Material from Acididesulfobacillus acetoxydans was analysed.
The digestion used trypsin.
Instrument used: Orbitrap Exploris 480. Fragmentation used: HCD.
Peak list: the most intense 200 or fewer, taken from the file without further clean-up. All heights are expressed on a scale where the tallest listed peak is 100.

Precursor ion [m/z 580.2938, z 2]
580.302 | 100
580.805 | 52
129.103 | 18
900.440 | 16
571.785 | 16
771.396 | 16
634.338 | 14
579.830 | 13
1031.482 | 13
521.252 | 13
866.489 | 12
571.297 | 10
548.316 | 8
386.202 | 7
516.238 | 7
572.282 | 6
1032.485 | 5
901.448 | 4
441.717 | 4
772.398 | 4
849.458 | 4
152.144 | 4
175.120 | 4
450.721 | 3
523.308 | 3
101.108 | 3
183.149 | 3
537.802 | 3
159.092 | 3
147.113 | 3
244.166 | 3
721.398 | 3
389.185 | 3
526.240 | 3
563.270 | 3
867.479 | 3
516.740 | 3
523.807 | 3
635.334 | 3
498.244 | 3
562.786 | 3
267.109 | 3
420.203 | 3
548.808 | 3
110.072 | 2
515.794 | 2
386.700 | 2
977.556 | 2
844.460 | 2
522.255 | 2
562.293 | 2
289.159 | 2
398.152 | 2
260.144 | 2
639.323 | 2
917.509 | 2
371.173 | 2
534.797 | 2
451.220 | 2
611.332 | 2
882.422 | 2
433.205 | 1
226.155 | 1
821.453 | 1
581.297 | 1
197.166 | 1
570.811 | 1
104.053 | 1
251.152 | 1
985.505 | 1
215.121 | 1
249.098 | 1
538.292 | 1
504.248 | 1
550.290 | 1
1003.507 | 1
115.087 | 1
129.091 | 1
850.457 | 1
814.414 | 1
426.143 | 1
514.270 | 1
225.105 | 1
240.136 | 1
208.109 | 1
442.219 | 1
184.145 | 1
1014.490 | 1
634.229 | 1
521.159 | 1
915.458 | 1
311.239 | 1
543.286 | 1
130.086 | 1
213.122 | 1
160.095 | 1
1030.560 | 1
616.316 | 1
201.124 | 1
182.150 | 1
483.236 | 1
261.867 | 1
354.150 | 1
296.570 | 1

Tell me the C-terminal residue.
Residue: arginine (R).

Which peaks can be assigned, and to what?
y1 175.12, y2 289.16, y3 420.20, y4 521.25, y5 634.34, y6 771.40, y6 2+ 386.20, y7 900.44, y7 2+ 450.72, y8 1031.48, y8 2+ 516.24, b2 260.14, b3 389.19, b4 526.24, b5 639.32, y5-H2O 616.32, y7-H2O 882.42, y7-H2O 2+ 441.72, b3-H2O 371.17, a1 101.11, a5 611.33, precursor-H2O 2+ 571.30, precursor-NH3 2+ 571.79, int EH-H2O 249.10, int HL 251.15, int EH 267.11, int MEH 398.15, int HLTM 483.24, M immonium 104.05, H immonium 110.07, y6 2+ 13C 386.70, y7-H2O 2+ 13C 442.22, y7 2+ 13C 451.22, y8 2+ 13C 516.74, y4 13C 522.26, precursor-NH3 2+ 13C 572.28, y6 13C 772.40, y7 13C 901.45, y8 13C 1032.49

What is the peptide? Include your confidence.
  KMEHLTMNR: very strong

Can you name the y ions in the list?
y1, y2, y3, y4, y5, y6, y7 and y8.